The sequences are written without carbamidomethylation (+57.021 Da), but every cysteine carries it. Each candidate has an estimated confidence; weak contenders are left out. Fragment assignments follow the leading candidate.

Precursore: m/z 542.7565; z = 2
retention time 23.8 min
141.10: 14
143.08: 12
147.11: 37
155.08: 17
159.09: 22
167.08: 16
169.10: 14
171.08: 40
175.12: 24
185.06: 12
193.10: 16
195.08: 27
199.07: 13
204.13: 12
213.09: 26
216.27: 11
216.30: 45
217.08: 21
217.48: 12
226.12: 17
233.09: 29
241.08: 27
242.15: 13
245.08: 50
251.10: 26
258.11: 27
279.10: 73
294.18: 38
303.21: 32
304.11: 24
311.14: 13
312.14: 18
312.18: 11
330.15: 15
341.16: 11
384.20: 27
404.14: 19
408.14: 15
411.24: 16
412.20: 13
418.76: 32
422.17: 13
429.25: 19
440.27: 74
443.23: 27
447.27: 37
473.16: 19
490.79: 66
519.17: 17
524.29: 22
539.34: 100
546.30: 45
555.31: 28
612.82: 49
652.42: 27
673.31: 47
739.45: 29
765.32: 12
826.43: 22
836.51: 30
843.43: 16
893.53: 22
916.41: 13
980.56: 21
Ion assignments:
147.11,y1
204.13,y2
673.31,y7
916.41,y9
169.10,b2
226.12,b3
412.20,b4
141.10,a2
384.20,a4
159.09,imm W
Plausible peptides:
1. APGWPEDGAGK (weak, 60%)
2. anything else (weak, 40%)

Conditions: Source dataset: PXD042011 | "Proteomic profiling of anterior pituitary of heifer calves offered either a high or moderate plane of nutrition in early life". Source organism: Bos taurus. The protein sample was treated with trypsin for digestion. Instrument: Q Exactive HF, HCD.